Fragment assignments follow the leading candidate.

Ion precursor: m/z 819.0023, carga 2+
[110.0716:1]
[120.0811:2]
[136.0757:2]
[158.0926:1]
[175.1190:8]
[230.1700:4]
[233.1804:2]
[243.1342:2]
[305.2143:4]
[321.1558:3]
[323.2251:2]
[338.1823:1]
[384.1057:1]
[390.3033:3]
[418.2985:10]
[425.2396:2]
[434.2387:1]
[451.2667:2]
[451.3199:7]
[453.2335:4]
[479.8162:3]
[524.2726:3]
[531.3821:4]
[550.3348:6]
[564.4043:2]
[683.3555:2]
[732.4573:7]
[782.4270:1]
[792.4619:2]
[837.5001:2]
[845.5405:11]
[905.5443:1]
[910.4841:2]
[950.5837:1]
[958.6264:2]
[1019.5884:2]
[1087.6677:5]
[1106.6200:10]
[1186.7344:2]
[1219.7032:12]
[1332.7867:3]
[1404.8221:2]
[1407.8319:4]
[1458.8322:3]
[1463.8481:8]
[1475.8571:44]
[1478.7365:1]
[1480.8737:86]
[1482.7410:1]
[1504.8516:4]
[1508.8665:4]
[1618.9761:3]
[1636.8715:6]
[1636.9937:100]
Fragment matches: y1 +R 175.12 | y2 +Y 338.18 | y3 +L 451.27 | y4 +V 550.33 | y6 +LE 792.46 | y7 +I 905.54 | y8 +N 1019.59 | y9 +S 1106.62 | y10 +L 1219.70 | b1 +[+304.2071]-L 418.30 | b2 +L 531.38 | b4 +SN 732.46 | b5 +I 845.54 | b6 +L 958.63 | b7 +E 1087.67 | b8 +V 1186.73 | y1-NH3 158.09 | y2-NH3 321.16 | y3-NH3 434.24 | a1 390.30 | precursor 1636.99 | Imm-Y 136.08 | intact tag 305.21
Hits: {"[+304.2071]-LLSNILEVLYR": 0.99}
Modified residues: a TMTpro tag on the N-terminus | Calculated mass: 1635.9884 Da | Explained intensity: 49% | Cleavages seen: 10 of 10 | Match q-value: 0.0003 | Protein: Dedicator of cytokinesis protein 1 (LOC103052032, A0A9F5IN89) | Species: Python bivittatus | Precursor neutral mass: 1635.990 Da | Order taken from the database: none

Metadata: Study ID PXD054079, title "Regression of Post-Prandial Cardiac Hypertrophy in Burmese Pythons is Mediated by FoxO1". The biological material was derived from Python bivittatus. Recorded for this sample: material: heart ventricle tissue; mixed: pooled feeding timepoints (TMT multiplex). Cleavage enzyme: trypsin. The measurements were made on Q Exactive HF-X. The software merged each recognised isotope cluster into one peak at charge 1.